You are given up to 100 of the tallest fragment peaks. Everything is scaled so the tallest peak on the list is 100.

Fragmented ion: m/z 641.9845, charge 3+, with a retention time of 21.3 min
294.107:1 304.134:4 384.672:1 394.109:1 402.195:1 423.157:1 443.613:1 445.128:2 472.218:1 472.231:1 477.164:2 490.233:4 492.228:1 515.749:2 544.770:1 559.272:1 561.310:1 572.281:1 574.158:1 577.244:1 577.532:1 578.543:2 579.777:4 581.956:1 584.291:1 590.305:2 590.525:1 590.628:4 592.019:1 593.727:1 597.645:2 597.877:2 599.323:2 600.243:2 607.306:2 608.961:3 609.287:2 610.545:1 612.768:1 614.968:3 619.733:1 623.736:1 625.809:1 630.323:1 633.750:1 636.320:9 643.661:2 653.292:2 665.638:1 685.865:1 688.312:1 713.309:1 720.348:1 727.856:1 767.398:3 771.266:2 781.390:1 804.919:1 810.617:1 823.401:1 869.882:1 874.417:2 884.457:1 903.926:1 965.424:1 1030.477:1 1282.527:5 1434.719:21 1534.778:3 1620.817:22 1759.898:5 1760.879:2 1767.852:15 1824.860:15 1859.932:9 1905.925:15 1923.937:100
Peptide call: VGM[+15.9949]SVYIQGVASEHM[+15.9949]KR
Confidence: 99%
Modified residues: oxidation on M3 and oxidation on M15; Precursor mass error: -1.3 ppm; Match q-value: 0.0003; From protein: Galectin-4 (LGALS4, Q3T0D6); Organism: Bos taurus
Identified fragments: [(304.134, "b3"), (402.195, "y6++"), (472.218, "b5-H2O"), (490.233, "b5"), (515.749, "y9++"), (579.777, "y10++"), (608.961, "y16+++"), (636.320, "y11++"), (653.292, "b6"), (767.398, "y13++"), (874.417, "y7"), (903.926, "y16-H2O++"), (1434.719, "y12"), (1620.817, "y14"), (1760.879, "y16-CH4SO"), (1767.852, "y15"), (1824.860, "y16"), (1923.937, "precursor")]

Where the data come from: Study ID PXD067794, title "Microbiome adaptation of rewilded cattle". Taxonomy: Bos taurus. Recorded for this sample: material: feces; setting: rewilded free-ranging herd, forest and coastal foraging; extract: microbial cell protein, in-gel tryptic digest. Protease for the digest: trypsin. Spectra were acquired on timsTOF Pro.